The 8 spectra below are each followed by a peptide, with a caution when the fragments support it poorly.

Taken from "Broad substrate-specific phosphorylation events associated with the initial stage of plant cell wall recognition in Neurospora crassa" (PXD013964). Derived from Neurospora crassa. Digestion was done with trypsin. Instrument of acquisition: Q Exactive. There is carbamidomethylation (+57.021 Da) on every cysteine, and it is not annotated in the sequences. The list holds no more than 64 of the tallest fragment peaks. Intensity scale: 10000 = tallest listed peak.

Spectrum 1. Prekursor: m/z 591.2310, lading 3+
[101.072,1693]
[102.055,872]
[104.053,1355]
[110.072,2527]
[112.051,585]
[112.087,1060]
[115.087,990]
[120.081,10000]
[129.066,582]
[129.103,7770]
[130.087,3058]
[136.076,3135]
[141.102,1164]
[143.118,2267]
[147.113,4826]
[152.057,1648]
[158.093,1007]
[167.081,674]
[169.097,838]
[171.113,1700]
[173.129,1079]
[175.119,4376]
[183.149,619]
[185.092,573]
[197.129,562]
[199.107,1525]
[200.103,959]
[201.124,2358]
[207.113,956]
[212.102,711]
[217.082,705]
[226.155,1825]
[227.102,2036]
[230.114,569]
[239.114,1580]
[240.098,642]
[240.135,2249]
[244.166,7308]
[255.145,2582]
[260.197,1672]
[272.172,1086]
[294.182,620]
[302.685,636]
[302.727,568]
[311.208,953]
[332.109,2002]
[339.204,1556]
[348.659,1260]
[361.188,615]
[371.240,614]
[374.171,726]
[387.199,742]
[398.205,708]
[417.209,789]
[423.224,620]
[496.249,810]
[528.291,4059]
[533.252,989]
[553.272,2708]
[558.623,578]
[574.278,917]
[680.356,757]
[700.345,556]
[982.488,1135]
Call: THTTMS(+79.97)MDSFGSSFR, probability 30%; THTTMSMDS(+79.97)FGSSFR, probability 25%; THTT(+79.97)MSMDSFGSSFR, probability 20%; THT(+79.97)TMSMDSFGSSFR, probability 15%
Same sequence; the site is what is uncertain.
Taxon: Neurospora crassa
Marked peaks (first sequence): {"imm M": 104.053, "imm H": 110.072, "imm R-NH3": 112.087, "imm F": 120.081, "y1-NH3": 158.093, "y1": 175.119, "b4-H2O++": 212.102, "b2": 239.114, "y4": 496.249, "y5": 553.272, "y6": 700.345}

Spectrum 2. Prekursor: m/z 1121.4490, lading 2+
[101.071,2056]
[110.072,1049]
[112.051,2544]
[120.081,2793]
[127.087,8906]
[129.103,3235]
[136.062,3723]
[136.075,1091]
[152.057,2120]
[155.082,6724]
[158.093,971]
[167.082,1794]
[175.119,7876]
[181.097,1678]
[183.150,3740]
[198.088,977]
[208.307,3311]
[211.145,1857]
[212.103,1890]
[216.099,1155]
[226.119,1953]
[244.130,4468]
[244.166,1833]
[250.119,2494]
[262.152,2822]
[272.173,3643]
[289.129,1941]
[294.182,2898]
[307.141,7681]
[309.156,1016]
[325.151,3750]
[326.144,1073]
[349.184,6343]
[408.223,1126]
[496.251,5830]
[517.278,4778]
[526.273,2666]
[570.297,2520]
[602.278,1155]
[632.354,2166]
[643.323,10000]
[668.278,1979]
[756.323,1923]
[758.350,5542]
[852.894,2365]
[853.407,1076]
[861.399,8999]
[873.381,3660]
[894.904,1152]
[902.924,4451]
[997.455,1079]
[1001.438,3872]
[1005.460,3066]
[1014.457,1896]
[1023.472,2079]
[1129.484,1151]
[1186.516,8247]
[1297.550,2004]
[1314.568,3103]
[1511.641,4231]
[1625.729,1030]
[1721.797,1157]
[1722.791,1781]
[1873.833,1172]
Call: GPST(+79.97)PLS(+79.97)QQGQQDDFFSSR, probability 70%; GPS(+79.97)TPLS(+79.97)QQGQQDDFFSSR, probability 30%
Same sequence; the site is what is uncertain.
Taxon: Neurospora crassa
Marked peaks (first sequence): {"imm Q": 101.071, "imm F": 120.081, "a2": 127.087, "b2": 155.082, "y1-NH3": 158.093, "y1": 175.119, "internal PL-CO": 183.150, "internal PL": 211.145, "y2": 262.152, "b4-H3PO4": 325.151, "y3": 349.184, "y4": 496.251, "y5": 643.323, "y13-H3PO4++": 756.323, "y6": 758.350, "y15-H3PO4++": 861.399, "y7": 873.381, "y8": 1001.438, "y9": 1129.484, "y10": 1186.516, "y11-NH3": 1297.550, "y11": 1314.568, "y13-H3PO4": 1511.641, "y15-H3PO4": 1721.797, "y15-H3PO4 iso1": 1722.791}

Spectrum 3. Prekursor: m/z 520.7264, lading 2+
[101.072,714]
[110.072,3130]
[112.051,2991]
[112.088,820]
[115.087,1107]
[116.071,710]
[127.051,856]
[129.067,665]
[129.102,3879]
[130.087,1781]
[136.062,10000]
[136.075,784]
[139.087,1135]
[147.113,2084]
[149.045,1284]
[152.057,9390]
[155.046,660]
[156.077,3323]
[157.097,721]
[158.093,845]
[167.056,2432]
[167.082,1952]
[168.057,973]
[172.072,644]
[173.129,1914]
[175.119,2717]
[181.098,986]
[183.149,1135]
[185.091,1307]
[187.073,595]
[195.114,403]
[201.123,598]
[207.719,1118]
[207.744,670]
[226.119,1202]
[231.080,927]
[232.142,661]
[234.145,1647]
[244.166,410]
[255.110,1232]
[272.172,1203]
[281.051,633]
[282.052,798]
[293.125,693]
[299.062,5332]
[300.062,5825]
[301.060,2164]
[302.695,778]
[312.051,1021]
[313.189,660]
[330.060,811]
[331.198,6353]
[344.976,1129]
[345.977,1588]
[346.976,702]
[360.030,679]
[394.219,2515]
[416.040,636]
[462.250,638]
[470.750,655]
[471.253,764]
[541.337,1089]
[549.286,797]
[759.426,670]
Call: GNT(+79.97)M(+15.99)PIPSK, probability 90%
Modifications: phosphorylation on T3 and oxidation on M4
Taxon: Neurospora crassa
Order not shown by the fragments: G1-N2, T3-M4, P5-I6
Marked peaks: {"y1-H2O": 129.102, "y1-NH3": 130.087, "y1": 147.113, "b2-NH3": 155.046, "b2": 172.072, "y2": 234.145, "b3-H3PO4": 255.110, "y3-H2O": 313.189, "y3": 331.198, "y5": 541.337}

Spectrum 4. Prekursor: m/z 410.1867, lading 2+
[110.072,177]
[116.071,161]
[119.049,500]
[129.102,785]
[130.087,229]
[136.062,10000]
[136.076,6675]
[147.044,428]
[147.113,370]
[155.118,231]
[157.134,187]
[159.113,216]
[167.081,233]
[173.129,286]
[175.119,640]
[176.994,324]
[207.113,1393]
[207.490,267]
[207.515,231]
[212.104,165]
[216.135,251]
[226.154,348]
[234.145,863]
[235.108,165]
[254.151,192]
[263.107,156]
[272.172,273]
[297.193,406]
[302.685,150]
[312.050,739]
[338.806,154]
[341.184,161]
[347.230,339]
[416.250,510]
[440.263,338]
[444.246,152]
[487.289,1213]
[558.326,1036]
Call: YAAS(+79.97)ISK, probability 99%
Modifications: phosphorylation on S4
Taxon: Neurospora crassa
Order not shown by the fragments: Y1-A2, A3-S4
Marked peaks: {"y1-H2O": 129.102, "y1-NH3": 130.087, "imm Y": 136.076, "y1": 147.113, "a2": 207.113, "y2-H2O": 216.135, "y2": 234.145, "b2": 235.108, "y3": 347.230, "y4-H3PO4": 416.250, "y5-H3PO4": 487.289, "y6-H3PO4": 558.326}

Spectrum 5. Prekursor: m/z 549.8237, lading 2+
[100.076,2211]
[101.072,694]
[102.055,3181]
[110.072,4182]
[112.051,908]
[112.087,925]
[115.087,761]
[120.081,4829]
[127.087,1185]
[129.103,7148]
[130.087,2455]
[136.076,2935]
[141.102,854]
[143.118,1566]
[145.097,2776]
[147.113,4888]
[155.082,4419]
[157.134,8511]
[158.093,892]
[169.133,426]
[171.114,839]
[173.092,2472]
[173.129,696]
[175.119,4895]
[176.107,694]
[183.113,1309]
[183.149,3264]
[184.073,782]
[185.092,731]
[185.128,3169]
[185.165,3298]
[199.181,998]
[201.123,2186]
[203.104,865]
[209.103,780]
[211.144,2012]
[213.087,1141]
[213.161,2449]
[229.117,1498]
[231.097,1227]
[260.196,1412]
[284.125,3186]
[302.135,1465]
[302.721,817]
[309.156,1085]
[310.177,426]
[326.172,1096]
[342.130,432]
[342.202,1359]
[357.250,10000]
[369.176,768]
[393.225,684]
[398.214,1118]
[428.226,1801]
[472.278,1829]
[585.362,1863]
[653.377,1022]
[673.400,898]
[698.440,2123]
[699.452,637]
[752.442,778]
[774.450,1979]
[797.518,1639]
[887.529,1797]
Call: ATEVLLDPIK, probability 99%
Modifications: none
Taxon: Neurospora crassa
Order not shown by the fragments: A1-T2
Marked peaks: {"imm E": 102.055, "y1-H2O": 129.103, "y1-NH3": 130.087, "a2": 145.097, "y1": 147.113, "b2-H2O": 155.082, "b2": 173.092, "y2": 260.196, "b3-H2O": 284.125, "b3": 302.135, "internal LDP": 326.172, "internal EVL": 342.202, "y3": 357.250, "y4": 472.278, "y5": 585.362, "y6": 698.440, "y7": 797.518}

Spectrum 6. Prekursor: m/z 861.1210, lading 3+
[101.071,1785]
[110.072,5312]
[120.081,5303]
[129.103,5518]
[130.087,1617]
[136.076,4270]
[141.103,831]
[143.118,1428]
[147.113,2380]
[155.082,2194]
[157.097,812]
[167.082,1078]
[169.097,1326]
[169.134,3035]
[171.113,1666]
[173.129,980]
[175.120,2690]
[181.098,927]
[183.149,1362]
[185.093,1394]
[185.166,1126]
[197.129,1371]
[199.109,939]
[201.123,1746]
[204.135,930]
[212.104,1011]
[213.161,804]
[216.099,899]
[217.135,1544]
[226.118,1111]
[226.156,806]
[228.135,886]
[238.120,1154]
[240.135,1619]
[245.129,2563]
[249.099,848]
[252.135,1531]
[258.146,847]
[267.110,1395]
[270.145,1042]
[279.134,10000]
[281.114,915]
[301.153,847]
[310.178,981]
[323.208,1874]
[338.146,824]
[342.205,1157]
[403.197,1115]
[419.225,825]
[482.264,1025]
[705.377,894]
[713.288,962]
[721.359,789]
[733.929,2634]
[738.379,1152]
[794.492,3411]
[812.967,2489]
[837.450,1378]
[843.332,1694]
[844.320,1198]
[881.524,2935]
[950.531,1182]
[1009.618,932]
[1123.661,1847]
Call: PSLSSISGPTYVNSQLLVQQTAYK, probability 90%
Modifications: none
Taxon: Neurospora crassa
Order not shown by the fragments: P1-S2, L3-L16, T21-A22
Marked peaks: {"imm Q": 101.071, "y1-H2O": 129.103, "y1-NH3": 130.087, "imm Y": 136.076, "y1": 147.113, "a2": 157.097, "b2-H2O": 167.082, "b2": 185.093, "y2": 310.178, "y7++": 419.225, "y4": 482.264, "y6-NH3": 721.359, "y6": 738.379, "y7": 837.450, "y8": 950.531}

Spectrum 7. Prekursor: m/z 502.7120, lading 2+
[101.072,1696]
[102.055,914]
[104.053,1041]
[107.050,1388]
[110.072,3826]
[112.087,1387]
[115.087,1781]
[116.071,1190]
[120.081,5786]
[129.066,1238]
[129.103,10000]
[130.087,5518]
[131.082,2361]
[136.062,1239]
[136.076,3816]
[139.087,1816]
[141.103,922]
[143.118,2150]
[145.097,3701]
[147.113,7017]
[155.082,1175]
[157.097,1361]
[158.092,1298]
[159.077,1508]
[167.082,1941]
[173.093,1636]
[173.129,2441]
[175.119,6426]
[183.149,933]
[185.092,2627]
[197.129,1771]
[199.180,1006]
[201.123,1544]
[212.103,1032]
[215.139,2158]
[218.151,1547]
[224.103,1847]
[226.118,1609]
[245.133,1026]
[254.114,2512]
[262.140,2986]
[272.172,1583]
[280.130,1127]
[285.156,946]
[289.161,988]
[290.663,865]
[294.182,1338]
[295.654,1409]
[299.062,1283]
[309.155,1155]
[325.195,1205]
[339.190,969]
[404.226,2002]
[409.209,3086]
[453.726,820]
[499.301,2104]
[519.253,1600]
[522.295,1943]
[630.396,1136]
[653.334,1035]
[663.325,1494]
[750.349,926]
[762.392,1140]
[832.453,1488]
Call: S(+79.97)PSMLFDK, probability 80%; SPS(+79.97)MLFDK, probability 15%
Same sequence; the site is what is uncertain.
Taxon: Neurospora crassa
Marked peaks (first sequence): {"imm M": 104.053, "imm F": 120.081, "y1-H2O": 129.103, "y1-NH3": 130.087, "y1": 147.113, "b2-H3PO4": 167.082, "b3-H3PO4": 254.114, "y2": 262.140, "y3": 409.209, "parent-H3PO4++": 453.726, "y4": 522.295, "y5": 653.334}

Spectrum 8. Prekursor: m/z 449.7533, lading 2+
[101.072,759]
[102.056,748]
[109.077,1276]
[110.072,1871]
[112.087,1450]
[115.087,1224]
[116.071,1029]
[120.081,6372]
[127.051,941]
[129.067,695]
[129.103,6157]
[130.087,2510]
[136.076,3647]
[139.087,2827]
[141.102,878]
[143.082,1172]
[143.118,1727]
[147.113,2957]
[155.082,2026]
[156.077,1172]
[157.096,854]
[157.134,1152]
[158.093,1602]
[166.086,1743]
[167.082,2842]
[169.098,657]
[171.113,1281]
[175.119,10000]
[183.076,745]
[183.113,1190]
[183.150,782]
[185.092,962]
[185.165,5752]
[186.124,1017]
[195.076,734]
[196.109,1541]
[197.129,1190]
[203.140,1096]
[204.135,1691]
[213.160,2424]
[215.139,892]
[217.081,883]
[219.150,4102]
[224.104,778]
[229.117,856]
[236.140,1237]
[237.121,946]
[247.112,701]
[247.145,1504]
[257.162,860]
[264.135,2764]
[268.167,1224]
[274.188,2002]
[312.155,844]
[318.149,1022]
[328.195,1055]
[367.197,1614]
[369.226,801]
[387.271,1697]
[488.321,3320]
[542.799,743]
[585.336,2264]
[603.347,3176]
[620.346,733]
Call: (-17.03)-QALDTLVR, probability 99%
Modifications: cyclisation to pyroglutamate on the N-terminus
Taxon: Neurospora crassa
Order not shown by the fragments: Q1-A2
Marked peaks: {"imm Q": 101.072, "imm R-NH3": 112.087, "a2": 155.082, "y1-NH3": 158.093, "y1": 175.119, "b2": 183.076, "y2-NH3": 257.162, "a3": 268.167, "y2": 274.188, "y3": 387.271, "y4": 488.321, "y5-H2O": 585.336, "y5": 603.347}